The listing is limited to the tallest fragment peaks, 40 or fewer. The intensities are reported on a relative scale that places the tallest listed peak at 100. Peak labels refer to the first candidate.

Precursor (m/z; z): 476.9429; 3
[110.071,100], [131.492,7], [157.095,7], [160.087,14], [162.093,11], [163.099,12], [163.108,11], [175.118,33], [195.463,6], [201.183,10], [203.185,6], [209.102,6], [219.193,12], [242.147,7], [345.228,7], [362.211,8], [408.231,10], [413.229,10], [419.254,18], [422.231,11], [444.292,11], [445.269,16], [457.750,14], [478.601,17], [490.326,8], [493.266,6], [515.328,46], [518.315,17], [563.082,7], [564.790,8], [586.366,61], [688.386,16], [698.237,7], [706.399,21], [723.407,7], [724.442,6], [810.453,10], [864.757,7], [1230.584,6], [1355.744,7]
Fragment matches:
y1 +R 175.118
y3 +VA 345.228
y4 +V 444.292
y5 +A 515.328
y6 +A 586.366
y7^2 +H 362.211
y8 +S 810.453
b2 +[iTRAQ8plex]-GG 419.254
b3 +V 518.315
b5 +TS 706.399
b6^2 +H 422.231
b7^2 +A 457.750
b8^2 +A 493.266
b5-18 688.386
b6-18^2 413.229
a3 490.326
int(GV) 157.095
int(HA) 209.102
int(AAV) 242.147
imm H 110.071
Best candidate: [iTRAQ8plex]-GGVTSHAAVVAR (prob. 99%)
Error: -5.8 ppm | Explained intensity: 69% | Cleavages seen: 9 of 11 | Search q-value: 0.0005 | Protein match: pyruvate, phosphate dikinase (PTTT1_LOCUS15500, A0A8J9X186) | Location: 341-352 | Organism: Phaeodactylum tricornutum | Order taken from the database: G1-G2, V10-A11

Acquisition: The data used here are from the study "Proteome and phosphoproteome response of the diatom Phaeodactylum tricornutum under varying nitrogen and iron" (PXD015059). Taxonomy: Phaeodactylum tricornutum. Sample details: material: cells. The digest was prepared with trypsin. Data were collected on LTQ Orbitrap Velos.